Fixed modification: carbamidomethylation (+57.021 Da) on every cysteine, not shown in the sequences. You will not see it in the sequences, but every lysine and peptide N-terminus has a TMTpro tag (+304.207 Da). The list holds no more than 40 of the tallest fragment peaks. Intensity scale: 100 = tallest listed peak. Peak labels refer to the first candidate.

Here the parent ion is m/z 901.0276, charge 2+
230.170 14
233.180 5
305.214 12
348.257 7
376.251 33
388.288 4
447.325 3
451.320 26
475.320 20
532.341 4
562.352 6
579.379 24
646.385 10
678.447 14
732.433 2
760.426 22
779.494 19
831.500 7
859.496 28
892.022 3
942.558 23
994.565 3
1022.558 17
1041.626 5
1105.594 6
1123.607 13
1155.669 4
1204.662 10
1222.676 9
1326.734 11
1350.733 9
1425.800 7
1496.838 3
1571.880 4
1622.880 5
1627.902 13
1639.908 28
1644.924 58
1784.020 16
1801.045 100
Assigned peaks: y1 = 451.320 | y2 = 579.379 | y3 = 678.447 | y4 = 779.494 | y5 = 942.558 | y6 = 1041.626 | y7 = 1155.669 | y9 = 1326.734 | y10 = 1425.800 | b1 = 376.251 | b2 = 475.320 | b3 = 532.341 | b4 = 646.385 | b5 = 760.426 | b6 = 859.496 | b7 = 1022.558 | b8 = 1123.607 | b9 = 1222.676 | b10 = 1350.733 | y2-NH3 = 562.352 | b8-H2O = 1105.594 | b9-H2O = 1204.662 | a1 = 348.257 | a2 = 447.325 | a5 = 732.433 | a6 = 831.500 | a7 = 994.565 | precursor-H2O^2 = 892.022 | precursor = 1801.045 | tag ion = 305.214
Leading candidate: AVGNNVYTVQK
Confidence: confident
Chemical formula: C68[13C]14H135N17[15N]4O23
Calculated mass: 1800.0391 Da
Mass error: +0.9 ppm
Explained intensity: 75%
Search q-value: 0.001
Protein: Phosphoglucomutase-like protein 5 (PGM5, A0A9F2WHC1)
Protein positions: 465-475
Precursor neutral mass: 1800.041 Da
Cleavage: one end was not made by the enzyme
Order taken from the database: none

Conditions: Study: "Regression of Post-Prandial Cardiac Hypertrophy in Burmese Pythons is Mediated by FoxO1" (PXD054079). Species: Python bivittatus. Experimental condition: material: heart ventricle tissue; mixed: pooled feeding timepoints (TMT multiplex). Cleaved with trypsin. The mass spectrometer used for acquisition was Q Exactive HF-X. Charge deconvolution was applied to those fragments whose charge was readable.